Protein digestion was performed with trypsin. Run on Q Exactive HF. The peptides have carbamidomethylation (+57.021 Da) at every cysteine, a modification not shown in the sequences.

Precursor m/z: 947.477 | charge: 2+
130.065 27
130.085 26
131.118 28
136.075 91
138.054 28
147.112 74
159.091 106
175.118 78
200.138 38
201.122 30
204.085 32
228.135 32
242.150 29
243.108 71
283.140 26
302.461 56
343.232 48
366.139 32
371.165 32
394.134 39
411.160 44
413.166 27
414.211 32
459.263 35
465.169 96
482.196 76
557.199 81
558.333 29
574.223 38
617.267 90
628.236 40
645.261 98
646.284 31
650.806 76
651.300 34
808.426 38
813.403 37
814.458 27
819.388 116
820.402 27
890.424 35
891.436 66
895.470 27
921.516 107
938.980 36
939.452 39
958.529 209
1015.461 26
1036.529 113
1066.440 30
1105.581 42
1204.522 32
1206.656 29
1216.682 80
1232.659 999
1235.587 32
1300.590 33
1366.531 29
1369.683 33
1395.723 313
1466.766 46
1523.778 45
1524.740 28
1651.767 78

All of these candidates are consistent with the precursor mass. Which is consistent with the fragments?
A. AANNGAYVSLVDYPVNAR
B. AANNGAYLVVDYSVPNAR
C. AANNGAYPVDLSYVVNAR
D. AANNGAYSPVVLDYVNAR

C: AANNGAYPVDLSYVVNAR.

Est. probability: 99%
Annotated peaks:
mz,ion
136.075,immonium Y
175.118,y1
201.122,internal LS
243.108,internal NGA
371.165,b4
411.160,b5-NH3
459.263,y4
482.196,b6-NH3
558.333,y5
645.261,b7-NH3
808.426,y7
921.516,y8
1036.529,y9
1232.659,y11
1395.723,y12
1466.766,y13
1523.778,y14